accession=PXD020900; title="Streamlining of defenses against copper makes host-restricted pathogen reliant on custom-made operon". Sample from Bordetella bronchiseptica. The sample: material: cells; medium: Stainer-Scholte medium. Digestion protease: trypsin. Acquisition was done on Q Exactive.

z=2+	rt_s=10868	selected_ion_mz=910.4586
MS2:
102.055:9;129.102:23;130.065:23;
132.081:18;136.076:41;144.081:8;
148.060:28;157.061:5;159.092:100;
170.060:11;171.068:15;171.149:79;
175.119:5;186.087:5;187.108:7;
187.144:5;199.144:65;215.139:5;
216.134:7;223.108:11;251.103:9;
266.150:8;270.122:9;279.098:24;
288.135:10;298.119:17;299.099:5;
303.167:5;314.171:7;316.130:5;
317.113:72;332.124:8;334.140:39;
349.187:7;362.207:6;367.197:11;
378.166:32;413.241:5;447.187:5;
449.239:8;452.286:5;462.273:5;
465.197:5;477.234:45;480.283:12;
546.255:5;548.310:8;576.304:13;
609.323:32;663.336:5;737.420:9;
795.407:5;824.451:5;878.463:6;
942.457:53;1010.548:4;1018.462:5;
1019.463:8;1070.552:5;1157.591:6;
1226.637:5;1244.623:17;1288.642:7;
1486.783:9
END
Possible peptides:
1) VVYDVSSKPPATIEWE, 99%
Mods: none | Elemental formula: C84H126N18O27 | Error: -0.7 ppm | From protein: GMP synthase [glutamine-hydrolyzing] (guaA, Q7WK13) | Position in protein: 515-530 | Precursor neutral mass: 1818.903 Da | Order not shown by the fragments: P9-E14
Annotated peaks:
148.060: y1
334.140: y2
942.457: y8
1070.552: y9
1157.591: y10
1244.623: y11
199.144: b2
362.207: b3
477.234: b4
576.304: b5
663.336: b6
878.463: b8
1486.783: b14
316.130: y2-H2O
1226.637: b12-H2O
171.149: a2
449.239: a4
548.310: a5
187.108: int(VS)
187.144: int(TI-CO)
215.139: int(TI)
216.134: int(SK)
251.103: int(YD-CO)
266.150: int(PPA)
279.098: int(YD)
303.167: int(SSK)
367.197: int(PPAT)
378.166: int(VYD)
465.197: int(YDVS)
480.283: int(PPATI)
609.323: int(PPATIE)
102.055: imm(E)
136.076: imm(Y)
159.092: imm(W)